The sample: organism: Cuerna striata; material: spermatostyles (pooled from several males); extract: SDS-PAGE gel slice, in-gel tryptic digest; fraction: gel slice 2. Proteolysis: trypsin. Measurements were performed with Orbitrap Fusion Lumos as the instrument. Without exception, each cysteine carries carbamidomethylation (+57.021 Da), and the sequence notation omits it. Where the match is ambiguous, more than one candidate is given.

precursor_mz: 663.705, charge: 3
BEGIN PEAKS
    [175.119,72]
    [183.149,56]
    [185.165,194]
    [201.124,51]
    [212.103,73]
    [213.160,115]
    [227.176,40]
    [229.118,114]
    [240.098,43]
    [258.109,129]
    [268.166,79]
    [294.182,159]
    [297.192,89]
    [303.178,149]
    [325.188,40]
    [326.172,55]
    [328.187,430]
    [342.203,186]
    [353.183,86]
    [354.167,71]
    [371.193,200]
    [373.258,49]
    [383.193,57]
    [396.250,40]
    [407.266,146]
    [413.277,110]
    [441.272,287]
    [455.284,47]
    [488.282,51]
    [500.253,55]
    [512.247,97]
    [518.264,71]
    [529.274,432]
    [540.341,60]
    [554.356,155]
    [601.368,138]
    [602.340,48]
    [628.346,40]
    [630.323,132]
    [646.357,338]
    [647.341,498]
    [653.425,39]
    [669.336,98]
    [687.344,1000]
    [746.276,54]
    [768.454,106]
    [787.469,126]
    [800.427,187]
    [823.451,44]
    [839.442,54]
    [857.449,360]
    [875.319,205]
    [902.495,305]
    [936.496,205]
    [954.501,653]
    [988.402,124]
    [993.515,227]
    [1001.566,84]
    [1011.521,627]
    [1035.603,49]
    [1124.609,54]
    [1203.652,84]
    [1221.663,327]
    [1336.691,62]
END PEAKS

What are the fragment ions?
175.119: y1 | 185.165: a2 | 201.124: int DL-CO | 212.103: int GPG | 213.160: b2 | 227.176: int LL | 229.118: int DL | 240.098: int EQ-H2O | 258.109: int EQ | 268.166: int PLG | 303.178: y2 | 325.188: int LGPG | 326.172: int DPL | 328.187: b3 | 342.203: int DLL | 383.193: int DPLG | 413.277: a4 | 441.272: b4 | 512.247: y4-NH3 | 529.274: y4 | 554.356: b5 | 630.323: y5 | 653.425: b6 | 669.336: y6-H2O | 687.344: y6 | 768.454: b7 | 800.427: y7 | 839.442: y8-H2O | 857.449: y8 | 936.496: y9-H2O | 954.501: y9 | 993.515: y10-H2O | 1011.521: y10 | 1035.603: b10 | 1124.609: y11 | 1203.652: y12-H2O | 1221.663: y12 | 1336.691: y13

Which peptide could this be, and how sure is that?
IVDLLVDPLGPGLGTPEQR
Posterior probability: 99%

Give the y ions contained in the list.
y1, y2, y4, y5, y6, y7, y8, y9, y10, y11, y12 and y13.

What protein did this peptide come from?
enoyl-CoA hydratase (g.34296, A0A1B6F1L9, Cuerna arida), residues 222 to 240; number of other genes with the same peptide: 1.

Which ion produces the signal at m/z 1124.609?
The ion observed at m/z 1124.609 is y11. It represents the last 11 residues (LGPGLGTPEQR), charge 1+.